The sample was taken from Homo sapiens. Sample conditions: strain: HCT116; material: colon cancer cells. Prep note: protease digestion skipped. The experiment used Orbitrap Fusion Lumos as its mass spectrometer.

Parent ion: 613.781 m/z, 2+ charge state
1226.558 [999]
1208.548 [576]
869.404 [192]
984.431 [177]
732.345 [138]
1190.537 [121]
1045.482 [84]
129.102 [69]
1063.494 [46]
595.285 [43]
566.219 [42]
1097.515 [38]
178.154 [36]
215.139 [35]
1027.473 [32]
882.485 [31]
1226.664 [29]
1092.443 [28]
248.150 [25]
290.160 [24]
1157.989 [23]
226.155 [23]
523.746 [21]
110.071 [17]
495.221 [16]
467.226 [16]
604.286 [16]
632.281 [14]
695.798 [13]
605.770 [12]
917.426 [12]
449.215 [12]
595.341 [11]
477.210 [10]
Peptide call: EIDHHREQY
Match confidence: 99%
Close rivals: none close
Molecular formula: C52H75N17O18
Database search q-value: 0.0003
Protein match: Coiled-coil domain-containing protein 57 (CCDC57, Q2TAC2)
Taxon: Homo sapiens
Order not shown by the fragments: R6-E7
Identified fragments: 110.071 -> immonium H | 215.139 -> a2 | 467.226 -> a4 | 477.210 -> b4-18 | 495.221 -> b4 | 595.285 -> y4 | 604.286 -> a5 | 632.281 -> b5 | 732.345 -> y5 | 869.404 -> y6 | 917.426 -> b7 | 984.431 -> y7 | 1027.473 -> b8-18 | 1045.482 -> b8 | 1097.515 -> y8 | 1226.558 -> parent